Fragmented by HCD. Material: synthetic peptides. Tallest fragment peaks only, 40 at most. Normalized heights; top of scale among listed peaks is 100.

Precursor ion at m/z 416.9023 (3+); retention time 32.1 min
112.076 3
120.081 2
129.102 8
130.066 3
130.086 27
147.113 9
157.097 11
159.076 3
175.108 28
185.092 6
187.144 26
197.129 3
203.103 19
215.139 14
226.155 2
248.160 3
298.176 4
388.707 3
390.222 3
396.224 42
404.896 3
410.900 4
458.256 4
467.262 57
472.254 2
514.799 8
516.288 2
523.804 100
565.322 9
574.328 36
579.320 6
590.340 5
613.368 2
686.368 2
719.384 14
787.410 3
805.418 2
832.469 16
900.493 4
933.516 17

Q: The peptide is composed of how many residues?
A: Its length is 10 residues.

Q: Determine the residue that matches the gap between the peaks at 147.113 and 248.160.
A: Here the gap is 101.047, a match for threonine (T) with its residue mass of 101.048.

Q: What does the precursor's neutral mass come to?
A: 1247.685 Da, the result of (m/z minus 1.00728) times 3.

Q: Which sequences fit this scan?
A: TTLTIERWTK
ID confidence: 0.99

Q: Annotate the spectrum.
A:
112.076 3 none
120.081 2 none
129.102 8 y1-H2O
130.066 3 none
130.086 27 y1-NH3
147.113 9 y1
157.097 11 none
159.076 3 none
175.108 28 a2
185.092 6 b2-H2O
187.144 26 internal-TL-CO
197.129 3 internal-TL-H2O
203.103 19 b2
215.139 14 internal-TL
226.155 2 none
248.160 3 y2
298.176 4 b3-H2O
388.707 3 none
390.222 3 none
396.224 42 none
404.896 3 none
410.900 4 precursor-H2O+++
458.256 4 y7-H2O++
467.262 57 y7++
472.254 2 none
514.799 8 y8-H2O++
516.288 2 none
523.804 100 y8++
565.322 9 y9-H2O++
574.328 36 y9++
579.320 6 none
590.340 5 y4
613.368 2 none
686.368 2 none
719.384 14 y5
787.410 3 none
805.418 2 none
832.469 16 y6
900.493 4 none
933.516 17 y7

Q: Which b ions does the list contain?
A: b2.

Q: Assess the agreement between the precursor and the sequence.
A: The calculated value is m/z 416.9031, and the resulting error is -1.9 ppm.

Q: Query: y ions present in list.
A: y1, y2, y4, y5, y6, y7, y8 and y9.

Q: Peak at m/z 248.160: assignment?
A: Ion y2 is the peak at m/z 248.160: the last 2 residues (TK), charge 1+.